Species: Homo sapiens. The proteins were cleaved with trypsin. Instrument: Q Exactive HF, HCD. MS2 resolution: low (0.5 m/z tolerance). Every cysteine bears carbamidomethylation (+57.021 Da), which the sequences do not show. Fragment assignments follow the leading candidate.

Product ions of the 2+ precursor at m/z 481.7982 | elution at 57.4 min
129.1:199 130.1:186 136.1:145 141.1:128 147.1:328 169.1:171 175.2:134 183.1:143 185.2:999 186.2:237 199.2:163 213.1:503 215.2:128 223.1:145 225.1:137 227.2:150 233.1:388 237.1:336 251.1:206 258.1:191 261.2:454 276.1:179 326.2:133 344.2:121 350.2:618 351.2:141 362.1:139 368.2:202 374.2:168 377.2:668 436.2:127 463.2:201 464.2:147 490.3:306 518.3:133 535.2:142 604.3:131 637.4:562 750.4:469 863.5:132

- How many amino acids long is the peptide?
  Peptide length = 8 residues.

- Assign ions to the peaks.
  a2: 185.2
y3: 377.2
y5: 637.4
b2: 213.1
y6: 750.4
y1: 147.1
y4: 490.3
y1-H2O: 129.1
y2-H2O: 258.1
y2: 276.1
b3: 326.2
y7: 863.5

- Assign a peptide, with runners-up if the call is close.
  VLIFITEK
How sure: 99%

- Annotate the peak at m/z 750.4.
  m/z 750.4 represents y6, namely the last 6 residues (IFITEK), charge 1+.

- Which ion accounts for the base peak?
  m/z 185.2 = a2; the first 2 residues (VL), charge 1+, minus CO.

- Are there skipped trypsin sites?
  No.